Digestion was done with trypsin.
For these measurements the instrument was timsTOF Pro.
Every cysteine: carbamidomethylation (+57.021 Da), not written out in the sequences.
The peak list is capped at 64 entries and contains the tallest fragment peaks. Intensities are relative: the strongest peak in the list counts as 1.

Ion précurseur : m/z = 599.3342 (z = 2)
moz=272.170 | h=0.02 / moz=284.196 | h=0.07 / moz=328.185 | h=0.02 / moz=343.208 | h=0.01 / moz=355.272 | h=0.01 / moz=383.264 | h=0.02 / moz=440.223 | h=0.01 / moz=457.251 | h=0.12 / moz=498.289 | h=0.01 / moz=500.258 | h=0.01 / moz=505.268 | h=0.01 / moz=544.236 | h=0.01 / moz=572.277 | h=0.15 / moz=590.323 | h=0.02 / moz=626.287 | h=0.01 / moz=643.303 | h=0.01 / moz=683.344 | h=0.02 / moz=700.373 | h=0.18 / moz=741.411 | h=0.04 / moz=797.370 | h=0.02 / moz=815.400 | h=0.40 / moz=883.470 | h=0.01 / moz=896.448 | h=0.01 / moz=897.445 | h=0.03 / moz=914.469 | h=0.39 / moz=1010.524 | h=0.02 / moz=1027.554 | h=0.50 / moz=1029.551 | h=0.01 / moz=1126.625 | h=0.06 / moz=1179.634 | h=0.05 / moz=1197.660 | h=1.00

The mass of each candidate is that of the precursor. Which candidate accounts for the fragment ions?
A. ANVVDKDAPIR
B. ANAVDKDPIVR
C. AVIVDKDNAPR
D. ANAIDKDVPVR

The answer is C.

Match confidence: 99%
Assigned peaks: 272.170 -> y2, 284.196 -> b3, 328.185 -> internal IVD, 343.208 -> y3, 355.272 -> a4, 383.264 -> b4, 440.223 -> y4-NH3, 457.251 -> y4, 498.289 -> b5, 505.268 -> y9-H2O++, 572.277 -> y5, 590.323 -> prec-H2O++, 683.344 -> y6-NH3, 700.373 -> y6, 741.411 -> b7, 815.400 -> y7, 896.448 -> y8-H2O, 897.445 -> y8-NH3, 914.469 -> y8, 1010.524 -> y9-NH3, 1027.554 -> y9, 1126.625 -> y10, 1197.660 -> prec